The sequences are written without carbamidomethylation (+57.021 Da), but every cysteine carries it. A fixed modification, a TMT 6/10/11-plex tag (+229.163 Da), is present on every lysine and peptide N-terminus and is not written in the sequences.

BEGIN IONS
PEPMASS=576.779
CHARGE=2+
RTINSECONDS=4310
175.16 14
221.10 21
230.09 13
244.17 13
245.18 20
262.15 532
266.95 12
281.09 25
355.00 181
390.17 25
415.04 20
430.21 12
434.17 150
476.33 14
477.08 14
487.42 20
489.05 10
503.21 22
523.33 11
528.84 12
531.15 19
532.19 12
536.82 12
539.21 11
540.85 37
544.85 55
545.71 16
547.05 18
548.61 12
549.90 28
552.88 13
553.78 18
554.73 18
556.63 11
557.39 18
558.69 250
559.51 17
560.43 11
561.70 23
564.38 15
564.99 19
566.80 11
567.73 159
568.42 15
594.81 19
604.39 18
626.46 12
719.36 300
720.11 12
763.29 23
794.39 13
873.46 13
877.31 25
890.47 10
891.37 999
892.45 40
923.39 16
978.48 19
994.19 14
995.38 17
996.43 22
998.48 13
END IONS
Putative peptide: CLTDGDSR
Estimated confidence: firm, 99%
Modifications: only the fixed ones
Chemical formula: C42[13C]4H78N13[15N]O18S
Theoretical neutral mass: 1151.5444 Da
Protein: Polymeric immunoglobulin receptor (Pigr, P15083)
Position in protein: 440-447
Specificity: one end was not made by the enzyme
Order not shown by the fragments: T3-D4, G5-D6, S7-R8
Assignments:
891.37  b6
262.15  y2
719.36  b4
567.73  precursor-H2O²⁺
434.17  y4
892.45  b6+i
390.17  b1
763.29  y7
503.21  b2
245.18  y2-NH3

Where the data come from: The sample originates from Rattus norvegicus. Rats were fed a choline-deficient L-amino acid-defined (CDAA) diet with cholesterol to induce NASH or a choline-supplemented (CSAA) control diet, and liver and plasma were profiled by TMT proteomics at 12 weeks to find fibrosis-predictive plasma biomarkers. Healthy and diseased animals were distributed equally across TMT plexes, and the results were integrated with liver RNA-Seq and histology. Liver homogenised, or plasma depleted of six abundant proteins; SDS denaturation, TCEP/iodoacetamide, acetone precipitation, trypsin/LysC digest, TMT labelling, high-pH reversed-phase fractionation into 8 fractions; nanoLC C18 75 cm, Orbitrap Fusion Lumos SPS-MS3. The sample: strain: Han Wistar (RjHan:WI); time: 12 weeks on diet; diet: CDAA and CSAA animals mixed in one TMT plex. The peptides result from digestion with trypsin. Instrument = Orbitrap Fusion Lumos; fragmentation = CID. Fragment masses are of low resolution, good to about 0.5 m/z.